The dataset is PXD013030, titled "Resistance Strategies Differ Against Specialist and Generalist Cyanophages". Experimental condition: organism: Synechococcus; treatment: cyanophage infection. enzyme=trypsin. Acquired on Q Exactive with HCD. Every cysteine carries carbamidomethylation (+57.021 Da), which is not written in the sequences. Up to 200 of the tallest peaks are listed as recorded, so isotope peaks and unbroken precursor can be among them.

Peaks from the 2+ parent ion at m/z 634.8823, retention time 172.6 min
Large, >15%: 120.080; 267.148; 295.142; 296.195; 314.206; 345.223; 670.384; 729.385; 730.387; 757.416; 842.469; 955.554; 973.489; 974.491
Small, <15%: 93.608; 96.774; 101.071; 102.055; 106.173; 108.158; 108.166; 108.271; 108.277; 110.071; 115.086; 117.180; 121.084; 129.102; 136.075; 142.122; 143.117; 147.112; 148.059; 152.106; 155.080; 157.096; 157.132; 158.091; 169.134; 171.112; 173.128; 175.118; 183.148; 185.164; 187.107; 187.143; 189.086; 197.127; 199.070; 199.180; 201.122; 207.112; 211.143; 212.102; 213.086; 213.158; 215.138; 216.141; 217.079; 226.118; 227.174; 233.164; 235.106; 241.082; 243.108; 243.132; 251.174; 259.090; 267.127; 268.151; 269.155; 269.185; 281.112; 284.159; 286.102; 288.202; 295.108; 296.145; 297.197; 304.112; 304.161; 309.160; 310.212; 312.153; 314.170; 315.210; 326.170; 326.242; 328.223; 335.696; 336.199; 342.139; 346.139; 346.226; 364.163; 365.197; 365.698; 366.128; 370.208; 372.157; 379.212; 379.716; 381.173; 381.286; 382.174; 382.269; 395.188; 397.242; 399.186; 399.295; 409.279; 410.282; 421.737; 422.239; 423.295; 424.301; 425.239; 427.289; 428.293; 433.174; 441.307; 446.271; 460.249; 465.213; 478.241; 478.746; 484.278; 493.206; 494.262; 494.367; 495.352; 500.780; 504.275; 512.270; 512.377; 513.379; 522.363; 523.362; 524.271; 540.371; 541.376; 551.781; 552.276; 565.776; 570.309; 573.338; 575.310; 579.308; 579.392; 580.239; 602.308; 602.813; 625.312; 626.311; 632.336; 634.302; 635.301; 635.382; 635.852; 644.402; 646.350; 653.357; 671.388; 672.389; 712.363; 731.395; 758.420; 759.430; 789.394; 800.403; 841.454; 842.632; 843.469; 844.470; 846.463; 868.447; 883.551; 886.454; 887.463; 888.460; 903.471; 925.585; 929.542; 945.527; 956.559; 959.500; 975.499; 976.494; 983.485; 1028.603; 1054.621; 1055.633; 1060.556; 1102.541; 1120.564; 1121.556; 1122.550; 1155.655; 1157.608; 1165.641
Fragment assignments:
| m/z | ion |
|---|---|
| 175.118 | y(1) +R |
| 304.161 | y(2) +E |
| 504.275 | y(4) +SL |
| 632.336 | y(5) +Q |
| 729.385 | y(6) +P |
| 365.197 | y(6)^2+ |
| 842.469 | y(7) +L |
| 421.737 | y(7)^2+ |
| 955.554 | y(8) +L |
| 1054.621 | y(9) +V |
| 215.138 | b(2) +LT |
| 314.206 | b(3) +V |
| 427.289 | b(4) +L |
| 540.371 | b(5) +L |
| 158.091 | y(1)-NH3 |
| 712.363 | y(6)-NH3 |
| 197.127 | b(2)-H2O |
| 296.195 | b(3)-H2O |
| 409.279 | b(4)-H2O |
| 522.363 | b(5)-H2O |
| 187.143 | a(2) |
| 399.295 | a(4) |
| 512.377 | a(5) |
| 326.242 | internal-VLL |
| 423.295 | internal-VLLP |
| 101.071 | Q immonium |
| 102.055 | E immonium |
| 216.141 | b(2) 13C |
| 297.197 | b(3)-H2O 13C |
| 315.210 | b(3) 13C |
| 365.698 | y(6)^2+ 13C |
| 410.282 | b(4)-H2O 13C |
| 422.239 | y(7)^2+ 13C |
| 424.301 | internal-VLLP 13C |
| 428.293 | b(4) 13C |
| 513.379 | a(5) 13C |
| 523.362 | b(5)-H2O 13C |
| 541.376 | b(5) 13C |
| 730.387 | y(6) 13C |
| 731.395 | y(6) 13C2 |
| 843.469 | y(7) 13C |
| 844.470 | y(7) 13C2 |
| 956.559 | y(8) 13C |
| 1055.633 | y(9) 13C |
Peptide: LTVLLPQSLER (prob. 99%)
Modifications: none | Theoretical neutral mass: 1267.7500 Da | Share of listed intensity explained: 38% | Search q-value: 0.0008 | Observed mass: 1267.750 Da
Probable second peptide in the scan: FFSESPLDGLR [z=2] - y(2) 288.202, b(2) 295.142, y(3) 345.223, b(3) 382.174, y(4) 460.249, y(6) 670.384, y(7) 757.416, y(8) 886.454, y(9) 973.489, y(10) 1120.564